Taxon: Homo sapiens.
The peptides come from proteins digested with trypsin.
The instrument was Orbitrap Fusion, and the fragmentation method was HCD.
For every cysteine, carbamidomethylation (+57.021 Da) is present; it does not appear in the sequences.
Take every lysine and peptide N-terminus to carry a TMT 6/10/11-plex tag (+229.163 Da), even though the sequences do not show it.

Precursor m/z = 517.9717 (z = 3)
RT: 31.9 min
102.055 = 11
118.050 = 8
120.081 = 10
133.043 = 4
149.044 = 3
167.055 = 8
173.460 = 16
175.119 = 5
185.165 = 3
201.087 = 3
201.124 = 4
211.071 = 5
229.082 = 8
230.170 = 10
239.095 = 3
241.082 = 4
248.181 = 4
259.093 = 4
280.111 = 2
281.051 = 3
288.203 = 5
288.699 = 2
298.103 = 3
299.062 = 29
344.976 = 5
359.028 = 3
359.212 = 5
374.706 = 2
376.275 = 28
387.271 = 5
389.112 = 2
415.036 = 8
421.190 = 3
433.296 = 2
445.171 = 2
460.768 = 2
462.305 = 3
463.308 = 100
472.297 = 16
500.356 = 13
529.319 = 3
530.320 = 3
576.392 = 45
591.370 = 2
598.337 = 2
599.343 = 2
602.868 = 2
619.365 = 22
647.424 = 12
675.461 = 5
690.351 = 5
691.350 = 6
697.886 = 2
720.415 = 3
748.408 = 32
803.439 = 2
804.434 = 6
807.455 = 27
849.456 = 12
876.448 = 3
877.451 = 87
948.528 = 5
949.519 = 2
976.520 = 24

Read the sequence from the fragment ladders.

Precursor neutral mass is 1550.893 Da (m/z 517.9717, charge state 3+).

y series | from C-terminus | start H2O + H+ (19.018):
y1 376.275: +357.257 = K(+229.16)
y2 463.308: +87.033 = S
y3 576.392: +113.084 = L/I
y4 675.461: +99.069 = V
Beyond the last y ion, up to the whole peptide (MH+): 876.44 = a gap, left open

Reading the b ions from the N-terminus, with a proton (1.007) as the start:
b1 359.212: +358.205 = E with the terminal +229.16
b2 472.297: +113.085 = L/I
b3 619.365: +147.068 = F
b4 748.408: +129.043 = E
b5 877.451: +129.043 = E
b6 976.520: +99.069 = V
Subtracting water and the last b ion from MH+: 557.37 = a gap, left open

ELFEEVISK is the matched peptide, and its calculated mass is 1550.896 Da. These steps cannot tell L from I.

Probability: 99%
Marked peaks: 102.06 = imm E; 120.08 = imm F; 201.12 = int IS; 230.17 = cleaved tag; 241.08 = int EE-H2O; 259.09 = int EE; 288.70 = y3 2+; 359.21 = b1; 376.28 = y1; 463.31 = y2; 472.30 = b2; 576.39 = y3; 591.37 = a3; 619.37 = b3; 675.46 = y4; 720.42 = a4; 748.41 = b4; 849.46 = a5; 877.45 = b5; 948.53 = a6; 976.52 = b6